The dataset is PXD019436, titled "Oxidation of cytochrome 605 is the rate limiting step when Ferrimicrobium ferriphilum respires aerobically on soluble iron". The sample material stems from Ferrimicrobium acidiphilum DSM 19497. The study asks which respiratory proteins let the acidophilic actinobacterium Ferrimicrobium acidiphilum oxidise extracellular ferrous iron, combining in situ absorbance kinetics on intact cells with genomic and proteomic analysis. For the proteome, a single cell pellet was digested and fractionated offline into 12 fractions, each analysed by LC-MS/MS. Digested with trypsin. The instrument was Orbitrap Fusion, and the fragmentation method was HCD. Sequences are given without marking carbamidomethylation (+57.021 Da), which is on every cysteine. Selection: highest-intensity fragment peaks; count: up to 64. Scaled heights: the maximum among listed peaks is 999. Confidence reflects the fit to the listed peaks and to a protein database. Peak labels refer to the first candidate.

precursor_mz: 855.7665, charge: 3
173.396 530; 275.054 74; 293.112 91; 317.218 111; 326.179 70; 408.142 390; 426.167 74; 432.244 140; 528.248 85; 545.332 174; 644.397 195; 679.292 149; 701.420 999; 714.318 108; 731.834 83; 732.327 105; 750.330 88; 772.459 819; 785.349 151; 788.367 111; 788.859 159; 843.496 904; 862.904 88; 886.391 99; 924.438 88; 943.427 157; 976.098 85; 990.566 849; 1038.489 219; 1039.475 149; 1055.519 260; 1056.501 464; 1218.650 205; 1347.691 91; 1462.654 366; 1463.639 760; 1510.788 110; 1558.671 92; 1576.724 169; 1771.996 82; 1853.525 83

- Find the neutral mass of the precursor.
  Result 2564.278 Da; calc: (m/z − 1.00728) × 3.

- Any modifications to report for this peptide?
  No, none to report.

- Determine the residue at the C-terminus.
  Lysine, K.

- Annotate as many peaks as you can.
  317.218 (y3) | 432.244 (y4) | 545.332 (y5) | 644.397 (y6) | 701.420 (y7) | 772.459 (y8) | 843.496 (y9) | 990.566 (y10) | 1510.788 (y14) | 528.248 (b6) | 1055.519 (b12) | 1462.654 (b15) | 1038.489 (b12-NH3) | 293.112 (internal YE) | 408.142 (internal YED)

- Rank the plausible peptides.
  #1 NGADGLNAATGIYEDLFAAGVIDAVK (prob. 99%)

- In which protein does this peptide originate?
  Chaperonin GroEL (groL2, A0A0D8FWT3), residues 474 to 499.

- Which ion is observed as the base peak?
  m/z 701.420 is identified as y7, representing the last 7 residues (GVIDAVK), charge 1+.

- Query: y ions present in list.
  y3, y4, y5, y6, y7, y8, y9, y10 and y14.

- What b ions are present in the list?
  b6, b12 and b15.